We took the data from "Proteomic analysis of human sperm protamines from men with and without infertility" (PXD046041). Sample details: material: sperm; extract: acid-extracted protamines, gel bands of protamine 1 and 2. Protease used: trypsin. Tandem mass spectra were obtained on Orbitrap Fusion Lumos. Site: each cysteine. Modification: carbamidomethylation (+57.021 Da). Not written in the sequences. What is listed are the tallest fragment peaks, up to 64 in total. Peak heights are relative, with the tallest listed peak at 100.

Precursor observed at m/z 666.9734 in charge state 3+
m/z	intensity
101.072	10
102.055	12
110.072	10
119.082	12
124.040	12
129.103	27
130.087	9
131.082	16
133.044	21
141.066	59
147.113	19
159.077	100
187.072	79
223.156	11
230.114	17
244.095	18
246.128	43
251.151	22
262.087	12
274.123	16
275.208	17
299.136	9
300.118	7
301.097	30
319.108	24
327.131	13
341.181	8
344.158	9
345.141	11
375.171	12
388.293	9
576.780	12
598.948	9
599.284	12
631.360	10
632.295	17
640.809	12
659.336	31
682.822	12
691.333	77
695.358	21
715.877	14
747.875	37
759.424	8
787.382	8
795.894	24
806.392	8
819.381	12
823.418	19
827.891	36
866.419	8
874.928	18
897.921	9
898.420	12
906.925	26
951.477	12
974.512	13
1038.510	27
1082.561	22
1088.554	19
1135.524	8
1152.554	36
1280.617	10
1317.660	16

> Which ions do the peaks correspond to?
a2	159.077
b2	187.072
y11++	691.333
int(CI-CO)	246.128
y12++	747.875
y9	1152.554
y13++	827.891
y11-CH4SO++	659.336
int(GTC-H2O)	301.097
y8	1038.510
y1-H2O	129.103
y15++	906.925
int(GTC)	319.108
y13-CH4SO++	795.894
immonium C(cam)	133.044
y5	695.358
y6	823.418
y1	147.113
y9-CH4SO	1088.554
b3	244.095
y15-CH4SO++	874.928
y2	275.208
y10-NH3++	632.295
int(TQ)	230.114
int(CI)	274.123
y11-CH4SO	1317.660
y12-CH4SO++	715.877
b4-H2O	327.131
y8-CH4SO	974.512
y9++	576.780
y7	951.477
int(TCI)	375.171
y13-NH3++	819.381
immonium E	102.055
y11-NH3++	682.822
int(TC)	262.087
y15-NH3++	898.420
y10++	640.809
b4	345.141
immonium Q	101.072
y10	1280.617
y5-CH4SO	631.360
int(TQN)	344.158
y15-H2O++	897.921
y1-NH3	130.087
y3	388.293
y6-CH4SO	759.424
y6-NH3	806.392
y9-NH3	1135.524

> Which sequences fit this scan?
GEGTCITQNSQQCM(+15.99)LKK
Confidence: confident, 99%